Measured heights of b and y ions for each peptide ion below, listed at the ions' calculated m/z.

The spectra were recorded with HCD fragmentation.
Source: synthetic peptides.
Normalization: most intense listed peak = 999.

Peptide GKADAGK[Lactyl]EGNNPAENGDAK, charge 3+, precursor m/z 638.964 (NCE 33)
147.113	87	y(1)
186.124	127	b(2)
218.150	290	y(2)
372.188	83	b(4)
390.198	85	y(4)
401.190	432	y(8)++
443.225	128	b(5)
458.212	37	y(9)++
500.738	47	b(10)++
504.241	167	y(5)
633.284	369	y(6)
700.362	165	b(7)
704.321	315	y(7)
801.374	999	y(8)
829.405	135	b(8)
886.427	68	b(9)
915.417	74	y(9)
1000.469	115	b(10)
1114.512	152	b(11)

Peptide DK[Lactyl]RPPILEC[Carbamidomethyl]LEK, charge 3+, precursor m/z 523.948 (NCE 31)
147.113	999	y(1)
236.629	149	b(3)++
276.155	542	y(2)
285.156	416	b(4)++
316.150	230	b(2)
333.682	334	b(5)++
389.239	209	y(3)
390.224	99	b(6)++
396.202	13	y(6)++
446.766	18	b(7)++
472.251	557	b(3)
501.270	47	y(8)++
549.270	13	y(4)
549.797	27	y(9)++
569.304	201	b(4)
627.847	24	y(10)++
727.905	96	y(11)++
779.441	668	b(6)
791.397	21	y(6)
892.525	97	b(7)
1001.534	54	y(8)
1021.568	14	b(8)

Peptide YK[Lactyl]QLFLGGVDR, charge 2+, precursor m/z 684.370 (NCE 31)
175.119	417	y(1)
252.132	7	y(5)++
290.146	147	y(2)
364.187	982	b(2)
389.214	101	y(3)
461.755	14	b(7)++
492.245	208	b(3)
503.257	404	y(5)
602.838	101	y(10)++
605.329	70	b(4)
616.341	441	y(6)
763.410	975	y(7)
865.482	61	b(6)
876.494	496	y(8)
1004.552	999	y(9)
1204.668	31	y(10)

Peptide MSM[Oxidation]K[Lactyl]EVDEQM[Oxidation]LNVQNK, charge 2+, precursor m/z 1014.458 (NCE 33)
147.113	162	y(1)
219.080	102	b(2)
261.156	858	y(2)
366.115	610	b(3)
389.214	793	y(3)
488.283	973	y(4)
566.231	390	b(4)
602.326	999	y(5)
695.274	366	b(5)
715.410	456	y(6)
862.445	152	y(7)
909.369	126	b(7)
990.504	208	y(8)
1119.546	316	y(9)
1234.573	719	y(10)
1333.642	526	y(11)
1462.684	278	y(12)